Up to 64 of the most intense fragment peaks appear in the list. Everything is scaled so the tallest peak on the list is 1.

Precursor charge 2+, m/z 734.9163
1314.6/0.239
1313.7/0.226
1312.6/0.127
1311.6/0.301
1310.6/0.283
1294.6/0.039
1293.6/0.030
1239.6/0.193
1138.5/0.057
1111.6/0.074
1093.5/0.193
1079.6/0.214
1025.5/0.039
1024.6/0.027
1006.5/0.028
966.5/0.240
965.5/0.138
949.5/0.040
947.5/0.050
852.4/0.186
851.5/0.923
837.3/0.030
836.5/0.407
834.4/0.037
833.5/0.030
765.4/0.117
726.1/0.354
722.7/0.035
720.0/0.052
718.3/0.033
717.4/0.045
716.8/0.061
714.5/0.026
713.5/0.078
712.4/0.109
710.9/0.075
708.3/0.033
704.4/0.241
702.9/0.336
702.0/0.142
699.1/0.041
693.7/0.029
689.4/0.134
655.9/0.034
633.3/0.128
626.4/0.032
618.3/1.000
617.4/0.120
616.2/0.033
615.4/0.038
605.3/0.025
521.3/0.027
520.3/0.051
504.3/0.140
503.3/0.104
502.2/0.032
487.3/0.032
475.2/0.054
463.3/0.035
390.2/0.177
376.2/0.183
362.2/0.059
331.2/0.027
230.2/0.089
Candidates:
1) [+229.1629]-C[+57.0215]LDFSLQK[+229.1629], 0.99
Molecular formula: C60[13C]8H111N13[15N]2O18S | Mass error: +1.3 ppm | Explained intensity: 52% | Bonds covered: 7 of 7 | Protein: T-complex protein 1 subunit alpha (TCP1, P17987) | Residues: 236-243 | Precursor neutral mass: 1467.818 Da | Termini: one end was not made by the enzyme
Annotated peaks:
362.2	a1
376.2	y1
390.2	b1
475.2	a2
487.3	y2-NH3
503.3	b2
504.3	y2
617.4	y3
618.3	b3
704.4	y4
726.1	precursor-H2O++
765.4	b4
833.5	y5-H2O
851.5	y5
947.5	b6-H2O
949.5	y6-NH3
965.5	b6
966.5	y6
1079.6	y7
1093.5	b7

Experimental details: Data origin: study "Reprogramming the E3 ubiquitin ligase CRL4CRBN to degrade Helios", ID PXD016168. The sample derives from Homo sapiens. Experimental condition: run type: fraction series; strain: Jurkat; material: cells; health: T-cell acute lymphoblastic leukemia cell line; time: 4 hours; tmt channels: vehicle (DMSO) x3, ALV1 1 µM, ALV2 1 µM; fraction: 4. The sample was digested using trypsin. Recorded with CID fragmentation (instrument: Orbitrap Fusion Lumos). Fragments were measured at unit resolution, so match them within 0.5 m/z.